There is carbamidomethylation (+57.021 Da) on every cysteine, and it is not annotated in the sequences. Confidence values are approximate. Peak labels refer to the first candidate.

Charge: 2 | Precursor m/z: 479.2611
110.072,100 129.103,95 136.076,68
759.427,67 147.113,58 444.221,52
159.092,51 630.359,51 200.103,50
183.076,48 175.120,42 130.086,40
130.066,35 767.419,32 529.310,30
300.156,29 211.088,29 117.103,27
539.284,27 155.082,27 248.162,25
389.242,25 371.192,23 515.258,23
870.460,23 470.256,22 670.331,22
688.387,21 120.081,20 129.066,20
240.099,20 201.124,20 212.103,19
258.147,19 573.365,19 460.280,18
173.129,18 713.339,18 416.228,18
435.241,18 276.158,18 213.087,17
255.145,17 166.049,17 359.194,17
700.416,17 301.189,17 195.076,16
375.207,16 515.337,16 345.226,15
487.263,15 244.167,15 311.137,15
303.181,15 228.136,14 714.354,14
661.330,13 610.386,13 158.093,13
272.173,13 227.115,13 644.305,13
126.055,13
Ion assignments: 158.093 (y1-NH3), 175.120 (y1), 240.099 (b2-H2O), 345.226 (y3), 470.256 (p-H2O²⁺), 515.337 (y5), 700.416 (y7)
Suggested sequence: QENAGLLGR [fair, 70%]
Observed mass: 956.508 Da

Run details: Source species: Homo sapiens. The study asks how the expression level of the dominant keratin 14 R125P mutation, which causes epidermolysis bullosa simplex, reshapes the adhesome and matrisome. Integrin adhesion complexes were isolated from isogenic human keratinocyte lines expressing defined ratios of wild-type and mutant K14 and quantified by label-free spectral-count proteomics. Recorded for this sample: material: integrin adhesion complexes from keratinocytes; time: 72 h culture; extract: DTBP-crosslinked integrin adhesion complex isolation, in-gel trypsin digestion. Digest: trypsin. The peptides were measured on Q Exactive HF.